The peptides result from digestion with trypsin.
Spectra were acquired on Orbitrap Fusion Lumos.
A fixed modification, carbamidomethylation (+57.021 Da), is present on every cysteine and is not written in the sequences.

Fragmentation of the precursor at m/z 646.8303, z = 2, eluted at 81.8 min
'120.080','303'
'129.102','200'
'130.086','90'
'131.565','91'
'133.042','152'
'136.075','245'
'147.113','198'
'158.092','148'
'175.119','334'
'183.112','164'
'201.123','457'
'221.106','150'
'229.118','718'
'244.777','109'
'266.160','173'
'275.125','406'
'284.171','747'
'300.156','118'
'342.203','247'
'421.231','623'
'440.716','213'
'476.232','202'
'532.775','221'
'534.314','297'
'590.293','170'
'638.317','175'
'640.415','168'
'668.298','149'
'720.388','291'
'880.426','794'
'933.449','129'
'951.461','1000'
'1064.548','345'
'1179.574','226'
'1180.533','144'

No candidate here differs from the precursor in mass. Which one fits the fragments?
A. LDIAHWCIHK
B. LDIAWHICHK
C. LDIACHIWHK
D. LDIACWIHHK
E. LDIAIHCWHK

D. Number of matched b and y ions: 12 for A, 12 for B, 13 for C, 15 for D and 12 for E.

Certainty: high, 99%
Peak annotations:
  147.113 y1
  284.171 y2
  421.231 y3
  534.314 y4
  720.388 y5
  880.426 y6
  440.716 y6++
  951.461 y7
  476.232 y7++
  1064.548 y8
  532.775 y8++
  1179.574 y9
  590.293 y9++
  229.118 b2
  342.203 b3
  129.102 y1-H2O
  130.086 y1-NH3
  266.160 y2-H2O
  201.123 a2
  638.317 precursor-NH3++
  275.125 internal HH
  300.156 internal DIA
  133.042 imm. C(cam)